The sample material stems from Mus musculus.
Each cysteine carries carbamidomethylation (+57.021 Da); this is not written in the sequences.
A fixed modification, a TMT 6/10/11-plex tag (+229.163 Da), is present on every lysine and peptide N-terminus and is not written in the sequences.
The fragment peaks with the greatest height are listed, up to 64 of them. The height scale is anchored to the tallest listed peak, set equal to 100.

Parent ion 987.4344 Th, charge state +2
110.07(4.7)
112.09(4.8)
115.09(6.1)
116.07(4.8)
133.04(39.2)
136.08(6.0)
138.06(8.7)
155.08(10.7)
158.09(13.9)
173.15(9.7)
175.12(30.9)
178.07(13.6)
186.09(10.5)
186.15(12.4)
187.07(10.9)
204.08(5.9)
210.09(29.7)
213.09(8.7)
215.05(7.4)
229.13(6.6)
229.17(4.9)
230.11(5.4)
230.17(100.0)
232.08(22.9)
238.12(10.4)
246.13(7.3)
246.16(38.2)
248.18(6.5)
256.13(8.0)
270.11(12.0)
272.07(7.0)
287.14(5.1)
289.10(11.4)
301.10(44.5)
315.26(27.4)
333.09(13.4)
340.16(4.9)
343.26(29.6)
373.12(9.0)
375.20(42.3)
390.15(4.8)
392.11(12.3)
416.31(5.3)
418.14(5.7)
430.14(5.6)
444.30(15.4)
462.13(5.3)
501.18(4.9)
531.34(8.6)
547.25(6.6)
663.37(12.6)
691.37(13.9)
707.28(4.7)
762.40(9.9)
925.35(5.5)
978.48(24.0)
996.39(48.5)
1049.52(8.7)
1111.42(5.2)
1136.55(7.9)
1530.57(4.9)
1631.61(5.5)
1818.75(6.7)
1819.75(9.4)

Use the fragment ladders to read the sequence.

The 2+ precursor ion, m/z 987.4344, has neutral mass 1972.854 Da.

y-ion ladder, read starting at the C-terminus, from H2O plus a proton (19.018):
y1 175.12: +156.10 = R
y2 246.16: +71.04 = A
y3 375.20: +129.04 = E
y5 547.25: +172.05 = possibly D + G (order not shown)
y6 707.28: +160.03 = C(+57.02)
y8 925.35: +218.07 = possibly A + M(+15.99), or M + S (order not shown)
y9 996.39: +71.04 = A
y10 1111.42: +115.03 = maybe D
y? 1530.57: +419.15 = residues not identified by this step
y? 1631.61: +101.04 = T
The last y ion falls 342.25 short of MH+, which corresponds to L/I with the terminal +229.16

The b series goes from the N-terminus, and its starting value is a proton (1.007):
b1 343.26: +342.25 = L/I with the terminal +229.16
b2 444.30: +101.04 = T
b3 531.34: +87.04 = S
b4 691.37: +160.03 = C(+57.02)
b5 762.40: +71.03 = A
b7 978.48: +216.08 = possibly D + T, or E + S (order not shown)
b8 1049.52: +71.04 = A
b9 1136.55: +87.03 = S

Given the precursor mass, the b ion at 762.40 and the y ion at 1111.42 break bonds that are 101.05 apart: T
Given the precursor mass, the b ion at 1136.55 and the y ion at 707.28 break bonds that are 131.04 apart: M

From these steps alone: LTSCAT<gap 115.03>ASMC<gap 172.05>EAR. Leu and Ile weigh the same, so both are written L.

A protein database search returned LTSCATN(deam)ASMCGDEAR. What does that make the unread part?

N(deam) weighs 115.027, for the gap of 115.03.
GD weighs 172.048, for the gap of 172.05.
Whole peptide: calculated 1972.849 Da, measured 1972.854.

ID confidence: 99%
Identified fragments:
- immonium R-NH3, 112.09
- immonium C(cam), 133.04
- y(1)-NH3, 158.09
- y(1), 175.12
- N(deam)A internal, 187.07
- CA-CO internal, 204.08
- y(2)-NH3, 229.13
- whole tag, 230.17
- CA internal, 232.08
- y(2), 246.16
- a(1), 315.26
- CGD internal, 333.09
- b(1), 343.26
- y(3), 375.20
- a(2), 416.31
- b(2), 444.30
- CGDE internal, 462.13
- b(3), 531.34
- y(5), 547.25
- a(4), 663.37
- b(4), 691.37
- y(6), 707.28
- b(5), 762.40
- y(8), 925.35
- b(7), 978.48
- y(9), 996.39
- b(8), 1049.52
- y(10), 1111.42
- b(9), 1136.55
- y(14), 1530.57
- y(15), 1631.61